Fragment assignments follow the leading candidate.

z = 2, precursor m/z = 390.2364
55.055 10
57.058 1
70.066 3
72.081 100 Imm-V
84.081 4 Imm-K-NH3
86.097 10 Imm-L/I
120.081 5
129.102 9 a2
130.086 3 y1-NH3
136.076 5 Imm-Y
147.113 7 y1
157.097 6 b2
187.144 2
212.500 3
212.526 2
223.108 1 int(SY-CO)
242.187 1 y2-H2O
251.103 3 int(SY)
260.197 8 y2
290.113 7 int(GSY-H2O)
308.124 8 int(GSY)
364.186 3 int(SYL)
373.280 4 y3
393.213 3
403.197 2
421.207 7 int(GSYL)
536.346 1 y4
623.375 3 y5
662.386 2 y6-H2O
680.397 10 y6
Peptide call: VGSYLLK (confidence 0.99)
PTMs: none; Formula: C37H62N8O10; Error: -0.8 ppm; Matched intensity: 87%; Cleavages seen: 6 of 6; Protein match: Undecaprenyl-diphosphatase (uppP, A0ABN9YV69); Species: Fructobacillus tropaeoli; Precursor neutral mass: 778.458 Da

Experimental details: This sample is of Fructobacillus tropaeoli origin. Experimental condition: strain: CRL 2034; material: cell-free extract; medium: MRSf; time: 24 h growth; extract: size-exclusion chromatography selenium peak fraction, trypsin digest. The protease used was trypsin. Instrument = Q Exactive HF; fragmentation = HCD.